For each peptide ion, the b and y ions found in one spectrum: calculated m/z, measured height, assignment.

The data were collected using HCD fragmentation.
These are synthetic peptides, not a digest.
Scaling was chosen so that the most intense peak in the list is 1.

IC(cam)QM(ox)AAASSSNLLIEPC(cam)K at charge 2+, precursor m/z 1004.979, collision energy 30
147.113 / 0.02 "y1"
274.122 / 0.18 "b2"
307.143 / 0.17 "y2"
402.181 / 0.16 "b3"
404.196 / 1.00 "y3"
533.239 / 0.38 "y4"
549.216 / 0.12 "b4"
620.253 / 0.08 "b5"
646.323 / 0.15 "y5"
691.290 / 0.07 "b6"
759.407 / 0.13 "y6"
762.327 / 0.08 "b7"
872.491 / 0.04 "y7"
986.534 / 0.09 "y8"
1073.566 / 0.10 "y9"
1137.466 / 0.02 "b11"
1160.598 / 0.15 "y10"
1247.630 / 0.33 "y11"
1250.550 / 0.04 "b12"
1318.667 / 0.37 "y12"
1389.704 / 0.24 "y13"
1460.741 / 0.17 "y14"
1607.777 / 0.05 "y15"

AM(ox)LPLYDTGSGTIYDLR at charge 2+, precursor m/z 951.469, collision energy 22
175.119 / 0.06 "y1"
219.080 / 0.63 "b2"
288.203 / 0.21 "y2"
332.164 / 0.56 "b3"
403.230 / 0.11 "y3"
429.217 / 0.04 "b4"
491.254 / 0.01 "y9++"
542.301 / 0.16 "b5"
566.293 / 0.17 "y4"
679.377 / 0.06 "y5"
680.823 / 0.01 "y12++"
705.364 / 0.24 "b6"
737.365 / 0.01 "y13++"
780.425 / 0.03 "y6"
785.891 / 1.00 "y14++"
820.391 / 0.09 "b7"
837.446 / 0.09 "y7"
842.433 / 0.47 "y15++"
915.951 / 0.01 "y16++"
921.439 / 0.07 "b8"
924.479 / 0.07 "y8"
978.460 / 0.02 "b9"
981.500 / 0.14 "y9"
1065.492 / 0.03 "b10"
1082.548 / 0.14 "y10"
1122.514 / 0.01 "b11"
1197.575 / 0.22 "y11"
1223.561 / 0.01 "b12"
1336.645 / 0.03 "b13"
1360.638 / 0.15 "y12"
1473.722 / 0.03 "y13"
1499.709 / 0.01 "b14"
1570.775 / 0.35 "y14"
1614.736 / 0.02 "b15"
1683.859 / 0.03 "y15"
1727.820 / 0.01 "b16"

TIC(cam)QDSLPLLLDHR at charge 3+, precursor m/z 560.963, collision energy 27
156.593 / 0.01 "y2++"
175.119 / 0.04 "y1"
215.139 / 0.19 "b2"
270.648 / 0.02 "y4++"
312.178 / 0.24 "y2"
327.190 / 0.04 "y5++"
375.170 / 0.04 "b3"
427.205 / 0.11 "y3"
432.259 / 0.33 "y7++"
488.801 / 0.02 "y8++"
503.228 / 0.01 "b4"
532.317 / 0.04 "y9++"
540.289 / 0.18 "y4"
589.830 / 0.10 "y10++"
618.255 / 0.01 "b5"
653.373 / 0.19 "y5"
653.859 / 0.11 "y11++"
705.287 / 0.03 "b6"
733.875 / 1.00 "y12++"
766.457 / 0.06 "y6"
790.417 / 0.02 "y13++"
818.371 / 0.04 "b7"
863.510 / 0.56 "y7"
976.594 / 0.03 "y8"
1028.508 / 0.02 "b9"
1063.626 / 0.05 "y9"
1178.653 / 0.07 "y10"
1306.711 / 0.01 "y11"

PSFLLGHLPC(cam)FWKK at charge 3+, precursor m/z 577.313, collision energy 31
147.113 / 0.34 "y1"
185.092 / 0.26 "b2"
275.208 / 0.09 "y2"
332.160 / 0.13 "b3"
376.708 / 0.70 "b7++"
433.223 / 0.28 "y6++"
445.245 / 0.10 "b4"
461.287 / 0.05 "y3"
489.765 / 0.05 "y7++"
558.295 / 0.04 "y8++"
561.792 / 0.09 "b10++"
586.805 / 0.17 "y9++"
615.350 / 0.10 "b6"
643.347 / 0.28 "y10++"
699.889 / 0.17 "y11++"
752.409 / 0.29 "b7"
773.424 / 0.51 "y12++"
816.940 / 0.66 "y13++"
865.439 / 1.00 "y6"
978.523 / 0.18 "y7"
1172.603 / 0.06 "y9"
1285.687 / 0.04 "y10"

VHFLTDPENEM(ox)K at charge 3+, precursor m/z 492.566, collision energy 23
147.113 / 0.03 "y1"
237.135 / 0.09 "b2"
269.121 / 0.02 "y4++"
294.148 / 0.03 "y2"
299.671 / 0.02 "b5++"
357.184 / 0.09 "b6++"
382.168 / 1.00 "y6++"
384.203 / 0.09 "b3"
405.711 / 0.07 "b7++"
423.191 / 0.03 "y3"
439.682 / 0.07 "y7++"
470.232 / 0.03 "b8++"
490.205 / 0.01 "y8++"
497.287 / 0.13 "b4"
527.254 / 0.01 "b9++"
537.234 / 0.29 "y4"
591.775 / 0.01 "b10++"
598.335 / 0.07 "b5"
620.282 / 0.01 "y10++"
666.276 / 0.09 "y5"
713.362 / 0.46 "b6"
763.329 / 0.20 "y6"
810.414 / 0.03 "b7"
878.356 / 0.02 "y7"
939.457 / 0.01 "b8"

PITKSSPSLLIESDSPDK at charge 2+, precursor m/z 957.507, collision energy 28
147.113 / 0.05 "y1"
211.144 / 0.27 "b2"
312.192 / 0.33 "b3"
359.193 / 0.28 "y3"
440.287 / 0.38 "b4"
446.225 / 0.45 "y4"
527.319 / 0.33 "b5"
561.251 / 0.05 "y5"
614.351 / 0.46 "b6"
648.284 / 0.20 "y6"
711.404 / 0.01 "b7"
777.326 / 0.25 "y7"
798.436 / 0.02 "b8"
801.915 / 0.27 "y15++"
852.439 / 1.00 "y16++"
884.454 / 0.10 "b17++"
890.410 / 0.18 "y8"
908.981 / 0.12 "y17++"
911.520 / 0.09 "b9"
1003.494 / 0.15 "y9"
1024.604 / 0.12 "b10"
1116.578 / 0.06 "y10"
1137.688 / 0.14 "b11"
1203.610 / 0.05 "y11"
1266.730 / 0.09 "b12"
1300.663 / 0.78 "y12"
1387.695 / 0.38 "y13"
1468.789 / 0.13 "b14"
1474.727 / 0.57 "y14"
1555.821 / 0.06 "b15"
1602.822 / 0.06 "y15"
1703.870 / 0.06 "y16"

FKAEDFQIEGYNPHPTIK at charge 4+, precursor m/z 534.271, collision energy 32
147.113 / 0.35 "y1"
260.197 / 0.10 "y2"
276.171 / 0.20 "b2"
296.142 / 0.06 "b5++"
298.182 / 0.10 "y5++"
346.708 / 0.21 "y6++"
347.208 / 0.15 "b3"
361.245 / 0.06 "y3"
369.676 / 0.13 "b6++"
403.730 / 0.23 "y7++"
433.706 / 0.18 "b7++"
458.297 / 0.93 "y4"
476.250 / 0.19 "b4"
485.261 / 0.06 "y8++"
513.772 / 0.54 "y9++"
578.293 / 0.63 "y10++"
591.277 / 0.69 "b5"
595.356 / 0.24 "y5"
634.835 / 0.24 "y11++"
692.409 / 1.00 "y6"
738.346 / 0.36 "b6"
806.452 / 0.30 "y7"
866.404 / 0.54 "b7"
969.515 / 0.05 "y8"
1026.537 / 0.27 "y9"
1155.579 / 0.11 "y10"

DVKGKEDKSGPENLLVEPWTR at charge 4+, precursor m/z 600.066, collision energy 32
175.119 / 0.08 "y1"
215.103 / 0.03 "b2"
231.627 / 0.01 "y3++"
276.167 / 0.08 "y2"
280.153 / 0.35 "y4++"
329.182 / 0.01 "b6++"
343.198 / 0.02 "b3"
344.674 / 0.01 "y5++"
381.200 / 0.01 "b11+++"
386.695 / 0.01 "b7++"
394.208 / 0.01 "y6++"
400.219 / 0.02 "b4"
424.214 / 0.01 "b12+++"
450.743 / 0.01 "b8++"
450.751 / 0.01 "y7++"
462.246 / 0.19 "y3"
494.259 / 0.11 "b9++"
499.923 / 0.12 "b14+++"
522.770 / 0.01 "b10++"
537.618 / 0.02 "b15+++"
559.299 / 1.00 "y4"
571.296 / 0.02 "b11++"
628.835 / 0.01 "y10++"
635.817 / 0.09 "b12++"
657.357 / 0.02 "b6"
677.362 / 0.01 "y11++"
688.341 / 0.38 "y5"
692.839 / 0.48 "b13++"
749.381 / 0.51 "b14++"
749.388 / 0.51 "y13++"
772.384 / 0.03 "b7"
787.410 / 0.60 "y6"
805.923 / 0.23 "b15++"
855.457 / 0.05 "b16++"
900.479 / 0.11 "b8"
900.494 / 0.11 "y7"
919.978 / 0.01 "b17++"
987.511 / 0.01 "b9"
1013.578 / 0.01 "y8"
1044.532 / 0.01 "b10"

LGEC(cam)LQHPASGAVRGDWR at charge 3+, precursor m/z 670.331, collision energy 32
171.113 / 0.06 "b2"
175.119 / 0.04 "y1"
300.155 / 0.07 "b3"
361.198 / 1.00 "y2"
458.741 / 0.01 "y8++"
460.186 / 0.10 "b4"
502.257 / 0.01 "y9++"
533.247 / 0.01 "y4"
537.776 / 0.02 "y10++"
573.270 / 0.05 "b5"
586.302 / 0.61 "y11++"
654.831 / 0.44 "y12++"
701.329 / 0.05 "b6"
718.861 / 0.26 "y13++"
767.383 / 0.01 "b15++"
775.403 / 0.18 "y14++"
824.897 / 0.36 "b16++"
838.388 / 0.11 "b7"
855.418 / 0.11 "y15++"
919.939 / 0.03 "y16++"
948.450 / 0.19 "y17++"
1171.597 / 0.01 "y11"

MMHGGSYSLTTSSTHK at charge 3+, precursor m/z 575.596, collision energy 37
147.113 / 0.17 "y1"
280.145 / 0.03 "y5++"
284.172 / 0.59 "y2"
330.669 / 0.07 "y6++"
381.193 / 0.03 "y7++"
385.219 / 0.15 "y3"
400.147 / 0.46 "b3"
426.162 / 0.08 "b8++"
457.169 / 0.08 "b4"
472.251 / 0.19 "y4"
514.190 / 0.13 "b5"
559.283 / 0.66 "y5"
601.222 / 0.31 "b6"
660.331 / 0.92 "y6"
731.850 / 0.04 "y14++"
761.379 / 1.00 "y7"
764.285 / 0.25 "b7"
797.370 / 0.03 "y15++"
851.317 / 0.52 "b8"
874.463 / 0.15 "y8"
961.495 / 0.09 "y9"
964.402 / 0.09 "b9"

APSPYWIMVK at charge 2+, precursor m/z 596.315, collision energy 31
147.113 / 0.17 "y1"
169.097 / 0.44 "b2"
246.181 / 0.11 "y2"
256.129 / 0.24 "b3"
353.182 / 0.01 "b4"
377.222 / 0.17 "y3"
420.228 / 0.02 "y6++"
468.754 / 0.72 "y7++"
490.306 / 0.15 "y4"
512.270 / 0.13 "y8++"
516.245 / 0.01 "b5"
560.797 / 0.32 "y9++"
676.385 / 0.37 "y5"
702.325 / 0.02 "b6"
815.409 / 0.05 "b7"
839.448 / 0.27 "y6"
936.501 / 1.00 "y7"
946.449 / 0.03 "b8"
1023.533 / 0.68 "y8"
1045.518 / 0.01 "b9"
1120.586 / 0.06 "y9"